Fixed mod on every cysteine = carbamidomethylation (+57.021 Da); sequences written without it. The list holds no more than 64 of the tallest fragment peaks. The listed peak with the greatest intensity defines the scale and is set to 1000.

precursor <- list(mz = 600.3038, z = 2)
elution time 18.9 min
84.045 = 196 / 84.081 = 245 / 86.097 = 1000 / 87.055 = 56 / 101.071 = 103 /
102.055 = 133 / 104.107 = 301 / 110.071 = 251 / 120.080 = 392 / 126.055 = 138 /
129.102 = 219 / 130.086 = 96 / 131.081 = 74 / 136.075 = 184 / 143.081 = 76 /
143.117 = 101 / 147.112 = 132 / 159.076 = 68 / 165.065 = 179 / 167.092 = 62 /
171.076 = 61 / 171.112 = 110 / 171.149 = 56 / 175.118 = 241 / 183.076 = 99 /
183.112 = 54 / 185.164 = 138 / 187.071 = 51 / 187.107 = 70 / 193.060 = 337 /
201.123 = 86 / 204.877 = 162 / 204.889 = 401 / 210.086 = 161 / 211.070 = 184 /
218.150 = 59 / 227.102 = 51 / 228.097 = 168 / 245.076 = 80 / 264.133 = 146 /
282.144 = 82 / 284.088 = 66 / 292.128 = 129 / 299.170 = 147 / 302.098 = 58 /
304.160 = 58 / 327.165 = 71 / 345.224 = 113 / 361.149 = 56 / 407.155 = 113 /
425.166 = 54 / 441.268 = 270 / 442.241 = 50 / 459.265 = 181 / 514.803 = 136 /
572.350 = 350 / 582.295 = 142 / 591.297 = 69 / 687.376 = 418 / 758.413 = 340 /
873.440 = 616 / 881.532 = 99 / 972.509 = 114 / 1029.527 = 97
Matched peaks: imm Q-NH3 at 84.045 | imm L/I at 86.097 | imm N at 87.055 | imm Q at 101.071 | a1 at 143.081 | int(GL-CO) at 143.117 | int(DA-CO) at 159.076 | b1 at 171.076 | int(GL) at 171.112 | y1 at 175.118 | int(DA) at 187.071 | b2-H2O at 210.086 | b2-NH3 at 211.070 | b2 at 228.097 | a3 at 299.170 | int(DAD) at 302.098 | b3 at 327.165 | y3 at 345.224 | b4-NH3 at 425.166 | y4-NH3 at 442.241 | y4 at 459.265 | y5 at 572.350 | prec-H2O 2+ at 591.297 | y6 at 687.376 | y7 at 758.413 | y8 at 873.440 | y9 at 972.509 | y10 at 1029.527
Call: [Acetyl]-QGVDADINGLR (good)
Chemical formula: C49H82N16O19
Theoretical neutral mass: 1198.5942 Da
Error: -1.0 ppm
Share of listed intensity explained: 50%
Cleavages seen: 9 of 10
From protein: Keratin, type I cytoskeletal 9 (KRT9, P35527)
Residues: 251-261
Organism: Homo sapiens

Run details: Derived from Mus musculus. Protein digestion was performed with trypsin. Instrument and fragmentation method: Q Exactive, HCD.